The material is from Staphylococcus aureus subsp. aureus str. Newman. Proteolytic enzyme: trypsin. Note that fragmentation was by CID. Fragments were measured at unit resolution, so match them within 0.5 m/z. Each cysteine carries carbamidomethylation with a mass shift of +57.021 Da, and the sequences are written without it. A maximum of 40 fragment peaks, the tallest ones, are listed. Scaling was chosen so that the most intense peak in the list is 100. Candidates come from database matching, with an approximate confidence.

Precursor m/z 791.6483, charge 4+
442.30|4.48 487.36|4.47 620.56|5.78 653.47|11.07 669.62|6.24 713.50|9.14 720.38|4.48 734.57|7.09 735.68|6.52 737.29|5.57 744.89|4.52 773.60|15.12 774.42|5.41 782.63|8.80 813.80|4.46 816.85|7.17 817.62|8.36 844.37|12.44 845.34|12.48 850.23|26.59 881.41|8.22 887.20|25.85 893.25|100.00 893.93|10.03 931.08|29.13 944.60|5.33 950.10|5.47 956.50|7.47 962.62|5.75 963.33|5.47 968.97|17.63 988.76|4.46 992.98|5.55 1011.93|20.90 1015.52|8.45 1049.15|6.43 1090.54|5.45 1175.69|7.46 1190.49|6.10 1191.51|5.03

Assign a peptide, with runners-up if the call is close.
1. MGANIEVDEGTATIK[+8.0142]PSTLHGAEVYASDLR[+10.0083]: 99%

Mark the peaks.
  734.57 y6
  962.62 y8
  1090.54 y10
  881.41 y16(2+)
  988.76 y18(2+)
  850.23 y24(3+)
  893.25 y25(3+)
  931.08 y26(3+)
  1011.93 y29(3+)
  487.36 b5
  944.60 y8-18
  968.97 b19(2+) or y27(3+)